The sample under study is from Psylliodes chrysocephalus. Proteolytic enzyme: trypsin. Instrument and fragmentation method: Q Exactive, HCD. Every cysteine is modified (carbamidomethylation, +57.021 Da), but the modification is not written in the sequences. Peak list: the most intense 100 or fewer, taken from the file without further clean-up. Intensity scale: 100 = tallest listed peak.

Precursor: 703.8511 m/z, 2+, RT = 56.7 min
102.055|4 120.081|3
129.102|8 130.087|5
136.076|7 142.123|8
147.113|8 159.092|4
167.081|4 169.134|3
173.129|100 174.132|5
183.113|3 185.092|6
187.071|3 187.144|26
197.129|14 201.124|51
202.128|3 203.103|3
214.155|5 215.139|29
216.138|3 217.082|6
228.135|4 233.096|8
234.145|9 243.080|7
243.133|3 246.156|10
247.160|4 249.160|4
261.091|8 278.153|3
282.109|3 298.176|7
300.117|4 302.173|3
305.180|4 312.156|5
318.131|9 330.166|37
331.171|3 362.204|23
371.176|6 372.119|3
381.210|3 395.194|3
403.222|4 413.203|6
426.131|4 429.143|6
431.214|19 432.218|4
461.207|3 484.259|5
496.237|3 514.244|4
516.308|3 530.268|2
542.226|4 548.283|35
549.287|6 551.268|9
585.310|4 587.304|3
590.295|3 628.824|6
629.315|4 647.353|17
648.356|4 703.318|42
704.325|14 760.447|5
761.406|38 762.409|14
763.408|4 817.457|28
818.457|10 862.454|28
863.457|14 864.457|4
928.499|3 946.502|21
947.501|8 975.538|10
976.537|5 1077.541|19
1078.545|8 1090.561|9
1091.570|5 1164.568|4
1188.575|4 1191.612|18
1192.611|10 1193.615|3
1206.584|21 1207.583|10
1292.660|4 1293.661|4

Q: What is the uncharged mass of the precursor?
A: 1405.688 Da, the result of (m/z minus 1.00728) times 2.

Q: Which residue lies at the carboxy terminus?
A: Lysine (K).

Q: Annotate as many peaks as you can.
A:
imm E 102.055
y1-H2O 129.102
y1-NH3 130.087
y1 147.113
imm W 159.092
a2 173.129
a2 isotope 174.132
b2-H2O 183.113
internal EG 187.071
b2 201.124
b2 isotope 202.128
internal EM-CO 233.096
y2 234.145
internal EM-H2O 243.080
internal IE 243.133
internal EM 261.091
a3 302.173
y3 305.180
b3-H2O 312.156
b3 330.166
b3 isotope 331.171
y4 362.204
b4 461.207
y5-H2O 530.268
y5 548.283
y5 isotope 549.287
y6 647.353
y6 isotope 648.356
y8 817.457
y8 isotope 818.457
y9 946.502
y9 isotope 947.501
y10 1077.541
y10 isotope 1078.545
y11-H2O 1188.575
y11 1206.584
y11 isotope 1207.583

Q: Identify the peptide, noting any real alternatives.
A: {"SIEMEGLVWGASK": "almost certain"}
Probable second peptide in the scan: ITTDITPICLMK [z=2] - b2 215.139, y2 278.153, b4 431.214, y4 551.268, y6 761.406, y7 862.454, y8 975.538, y9 1090.561, y10 1191.612, y11 1292.660